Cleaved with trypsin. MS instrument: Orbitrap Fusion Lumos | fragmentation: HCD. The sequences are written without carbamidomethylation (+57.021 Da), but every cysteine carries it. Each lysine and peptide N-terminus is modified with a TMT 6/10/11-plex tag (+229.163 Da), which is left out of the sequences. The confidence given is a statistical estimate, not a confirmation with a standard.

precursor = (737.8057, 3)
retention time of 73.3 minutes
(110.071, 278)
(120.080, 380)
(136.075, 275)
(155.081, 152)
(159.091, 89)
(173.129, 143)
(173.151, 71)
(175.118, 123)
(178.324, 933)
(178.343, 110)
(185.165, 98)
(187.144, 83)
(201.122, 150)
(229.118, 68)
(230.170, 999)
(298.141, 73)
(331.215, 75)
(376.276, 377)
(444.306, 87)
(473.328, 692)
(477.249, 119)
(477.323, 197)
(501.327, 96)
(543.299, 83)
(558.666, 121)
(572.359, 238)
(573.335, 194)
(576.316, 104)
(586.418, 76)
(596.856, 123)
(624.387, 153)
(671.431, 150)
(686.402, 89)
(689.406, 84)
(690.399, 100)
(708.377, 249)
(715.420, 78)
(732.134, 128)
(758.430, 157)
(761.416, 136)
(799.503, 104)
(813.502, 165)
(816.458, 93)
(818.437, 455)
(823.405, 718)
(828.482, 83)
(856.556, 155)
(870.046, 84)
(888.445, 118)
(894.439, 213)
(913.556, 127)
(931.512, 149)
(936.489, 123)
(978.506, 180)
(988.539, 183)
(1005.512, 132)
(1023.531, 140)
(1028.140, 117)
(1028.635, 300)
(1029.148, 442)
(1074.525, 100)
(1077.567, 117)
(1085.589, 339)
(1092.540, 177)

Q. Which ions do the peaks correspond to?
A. 376.28 is y1+ +K, 473.33 is y2+ +P, 586.42 is y3+ +L, 331.22 is b1+ +T, 501.33 is b3+ +GL, 572.36 is b4+ +A, 671.43 is b5+ +V, 913.56 is b7+ +LE, 813.50 is b11++, 870.05 is b12++ +L, 732.13 is p-NH3+++, 230.17 is cleaved tag

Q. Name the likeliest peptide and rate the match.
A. TGLAVLELQNKLPK
Estimated confidence: 99%
Competing matches: n/a

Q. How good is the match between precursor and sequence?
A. Using the theoretical m/z of 737.8063, one obtains an error of -0.8 ppm.

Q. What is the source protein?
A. Protein strawberry notch homolog 1 (SBNO1, A3KN83), residues 455 to 468.

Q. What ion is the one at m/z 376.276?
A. The peak at m/z 376.276 is y1+: the last residue (K), charge 1+.

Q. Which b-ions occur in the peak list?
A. b1, b3, b4, b5, b7, b11 and b12.